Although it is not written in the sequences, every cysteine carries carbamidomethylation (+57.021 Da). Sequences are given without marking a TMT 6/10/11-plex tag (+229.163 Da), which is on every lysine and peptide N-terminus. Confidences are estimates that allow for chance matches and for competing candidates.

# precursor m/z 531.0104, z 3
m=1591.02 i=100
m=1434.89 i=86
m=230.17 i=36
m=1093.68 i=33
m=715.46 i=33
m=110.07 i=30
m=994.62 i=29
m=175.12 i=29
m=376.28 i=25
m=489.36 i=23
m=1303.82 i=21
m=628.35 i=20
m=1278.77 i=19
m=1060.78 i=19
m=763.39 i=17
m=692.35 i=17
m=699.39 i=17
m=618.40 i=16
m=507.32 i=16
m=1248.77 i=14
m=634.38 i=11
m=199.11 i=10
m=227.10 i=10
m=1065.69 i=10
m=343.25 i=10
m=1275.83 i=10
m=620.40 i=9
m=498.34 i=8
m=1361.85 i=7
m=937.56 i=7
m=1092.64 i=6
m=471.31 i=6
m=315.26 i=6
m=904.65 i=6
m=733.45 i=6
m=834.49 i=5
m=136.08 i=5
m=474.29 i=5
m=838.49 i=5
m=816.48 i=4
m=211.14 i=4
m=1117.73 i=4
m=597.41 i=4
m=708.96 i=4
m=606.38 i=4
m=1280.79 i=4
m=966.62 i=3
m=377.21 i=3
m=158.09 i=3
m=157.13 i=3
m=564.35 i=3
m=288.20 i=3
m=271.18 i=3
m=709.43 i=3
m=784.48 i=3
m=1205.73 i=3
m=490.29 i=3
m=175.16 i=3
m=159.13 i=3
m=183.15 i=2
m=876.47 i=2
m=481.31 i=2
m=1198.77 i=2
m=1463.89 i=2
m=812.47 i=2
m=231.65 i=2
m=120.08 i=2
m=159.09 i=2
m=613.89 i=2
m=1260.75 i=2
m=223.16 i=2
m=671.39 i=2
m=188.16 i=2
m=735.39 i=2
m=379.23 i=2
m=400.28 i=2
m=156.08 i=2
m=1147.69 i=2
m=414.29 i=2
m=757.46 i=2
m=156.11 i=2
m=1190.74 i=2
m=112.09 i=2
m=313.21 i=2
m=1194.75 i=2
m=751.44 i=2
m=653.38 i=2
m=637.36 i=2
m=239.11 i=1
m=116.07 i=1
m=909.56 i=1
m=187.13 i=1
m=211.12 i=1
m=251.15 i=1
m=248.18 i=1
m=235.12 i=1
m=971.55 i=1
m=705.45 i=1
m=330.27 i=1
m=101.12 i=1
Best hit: IMYKVPLIR (prob. 99%)
Precursor mass error: -0.2 ppm
Backbone bonds with an ion: 8 of 8
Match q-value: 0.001
Neutral mass: 1590.009 Da
Peptide ends: one end was not made by the enzyme
Order not shown by the fragments: none
Identified fragments:
mz,ion
175.12,y1
288.20,y2
498.34,y4
597.41,y5
1117.73,y7
1248.77,y8
343.25,b1
474.29,b2
637.36,b3
994.62,b4
1093.68,b5
1190.74,b6
1303.82,b7
708.96,b8 2+
158.09,y1-NH3
271.18,y2-NH3
481.31,y4-NH3
315.26,a1
966.62,a4
1065.69,a5
1275.83,a7
1591.02,precursor
620.40,YKV internal
751.44,MYKV internal
112.09,R-NH3 immonium
136.08,Y immonium
230.17,tag ion

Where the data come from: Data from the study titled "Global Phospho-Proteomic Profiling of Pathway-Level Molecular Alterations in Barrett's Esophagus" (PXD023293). The sample originates from Homo sapiens. Recorded for this sample: material: esophageal biopsy; multiplexed: Barrett's esophagus, paired adjacent normal and non-Barrett's control biopsies. The proteins underwent trypsin digestion. Run on Q Exactive HF-X. Note that fragments of known charge are reported as if singly charged.